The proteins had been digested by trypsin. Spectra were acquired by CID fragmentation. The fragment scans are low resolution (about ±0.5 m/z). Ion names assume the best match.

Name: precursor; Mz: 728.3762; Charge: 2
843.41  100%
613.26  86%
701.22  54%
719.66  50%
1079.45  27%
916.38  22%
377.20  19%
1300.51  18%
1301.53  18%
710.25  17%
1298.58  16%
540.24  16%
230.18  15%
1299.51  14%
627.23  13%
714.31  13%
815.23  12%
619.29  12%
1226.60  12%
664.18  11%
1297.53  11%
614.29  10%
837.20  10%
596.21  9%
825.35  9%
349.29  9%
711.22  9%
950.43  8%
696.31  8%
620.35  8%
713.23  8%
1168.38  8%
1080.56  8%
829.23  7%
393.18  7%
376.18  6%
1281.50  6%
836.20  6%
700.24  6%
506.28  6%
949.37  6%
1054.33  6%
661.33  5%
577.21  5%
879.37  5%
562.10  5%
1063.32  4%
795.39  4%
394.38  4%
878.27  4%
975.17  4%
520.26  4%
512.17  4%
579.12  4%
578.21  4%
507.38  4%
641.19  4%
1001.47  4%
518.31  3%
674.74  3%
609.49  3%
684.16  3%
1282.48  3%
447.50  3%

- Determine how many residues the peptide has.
  Its length is 10 residues.

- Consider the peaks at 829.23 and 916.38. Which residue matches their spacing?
  Observed 87.15, residue mass 87.03, matched to serine (S).

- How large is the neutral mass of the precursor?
  1454.738 Da, calculated as (m/z − 1.00728) × 2.

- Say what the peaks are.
  y5 613.26; y7 829.23; y8 916.38; y9 1079.45; b1 377.20; b2 540.24; b3 627.23; b4 714.31; b5 843.41; b7 1054.33; b8 1168.38; b9 1281.50; y5-NH3 596.21; b4-H2O 696.31; b5-H2O 825.35; a1 349.29; a2 512.17; p-H2O^2+ 719.66; y5 isotope 614.29; y9 isotope 1080.56; b9 isotope 1282.48

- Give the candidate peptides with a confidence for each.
  (tmt)-FYSSEPNNLR 0.99

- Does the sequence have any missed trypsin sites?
  No, none.

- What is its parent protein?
  Band 4.1-like protein 5 (EPB41L5, Q9HCM4), residues 122 to 131.